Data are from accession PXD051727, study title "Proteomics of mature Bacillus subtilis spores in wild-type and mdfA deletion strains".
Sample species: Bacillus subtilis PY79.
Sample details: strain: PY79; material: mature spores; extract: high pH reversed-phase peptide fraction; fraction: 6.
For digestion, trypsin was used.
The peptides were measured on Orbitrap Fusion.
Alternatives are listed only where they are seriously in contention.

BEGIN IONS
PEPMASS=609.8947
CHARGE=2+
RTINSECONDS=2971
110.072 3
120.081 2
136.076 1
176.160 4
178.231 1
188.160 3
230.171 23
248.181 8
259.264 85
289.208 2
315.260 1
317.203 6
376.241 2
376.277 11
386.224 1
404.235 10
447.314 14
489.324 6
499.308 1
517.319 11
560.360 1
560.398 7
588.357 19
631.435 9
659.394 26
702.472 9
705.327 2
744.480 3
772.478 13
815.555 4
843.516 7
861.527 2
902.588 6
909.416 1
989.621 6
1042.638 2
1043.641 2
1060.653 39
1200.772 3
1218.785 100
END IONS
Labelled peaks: 1218.785 is precursor | 659.394 is b5 | 230.171 is tag ion | 588.357 is b4 | 447.314 is y2 | 772.478 is b6 | 517.319 is b3 | 376.277 is y1 | 404.235 is b2 | 702.472 is y5 | 631.435 is y4 | 560.398 is y3 | 843.516 is b7 | 317.203 is b1 | 489.324 is a3 | 902.588 is y7 | 815.555 is y6 | 744.480 is a6 | 289.208 is a1 | 376.241 is a2 | 499.308 is b3-H2O | 560.360 is a4 | 386.224 is b2-H2O
Proposed peptide: [TMT6plex]-SSLAAIAK[TMT6plex]
Match probability: 0.99
PTMs: a TMT 6/10/11-plex tag on the N-terminus and a TMT 6/10/11-plex tag on K8
Elemental formula: C49[13C]8H101N11[15N]2O15
Monoisotopic mass: 1217.7749 Da
Mass error: -0.1 ppm
Share of listed intensity explained: 64%
Cleavages seen: 7 of 7
Source protein: Heptaprenyl diphosphate synthase component 2 (hepT, P31114)
Species: Bacillus subtilis